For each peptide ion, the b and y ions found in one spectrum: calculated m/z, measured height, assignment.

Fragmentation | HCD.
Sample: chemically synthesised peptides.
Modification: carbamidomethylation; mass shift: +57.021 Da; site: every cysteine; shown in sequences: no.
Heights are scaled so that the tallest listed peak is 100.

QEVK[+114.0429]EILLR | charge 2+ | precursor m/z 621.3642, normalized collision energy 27
175.119 <47> <y1>
258.108 <29> <b2>
288.203 <40> <y2>
357.177 <12> <b3>
401.287 <64> <y3>
443.279 <51> <y6^2>
492.814 <56> <y7^2>
514.371 <41> <y4>
643.414 <100> <y5>
885.552 <52> <y6>
984.620 <55> <y7>
1067.609 <9> <b8>
1113.663 <8> <y8>

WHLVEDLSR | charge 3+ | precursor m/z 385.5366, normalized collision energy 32
175.119 <100> <y1>
188.121 <2> <y3^2>
262.151 <64> <y2>
324.146 <69> <b2>
375.235 <41> <y3>
437.230 <57> <b3>
490.262 <36> <y4>
536.298 <10> <b4>
619.305 <9> <y5>
665.341 <2> <b5>
780.367 <3> <b6>

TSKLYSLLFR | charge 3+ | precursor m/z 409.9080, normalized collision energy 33
175.119 <93> <y1>
189.087 <4> <b2>
218.139 <3> <y3^2>
322.187 <59> <y2>
430.266 <7> <b4>
435.271 <100> <y3>
548.355 <24> <y4>
635.388 <28> <y5>
680.361 <10> <b6>
798.451 <19> <y6>
911.535 <16> <y7>

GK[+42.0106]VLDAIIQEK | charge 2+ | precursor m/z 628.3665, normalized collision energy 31
147.113 <3> <y1>
228.134 <100> <b2>
276.155 <5> <y2>
327.203 <38> <b3>
404.214 <15> <y3>
440.287 <3> <b4>
517.298 <21> <y4>
555.314 <2> <b5>
626.351 <3> <b6>
630.382 <9> <y5>
701.419 <17> <y6>
739.435 <2> <b7>
816.446 <33> <y7>
929.530 <64> <y8>
1028.599 <51> <y9>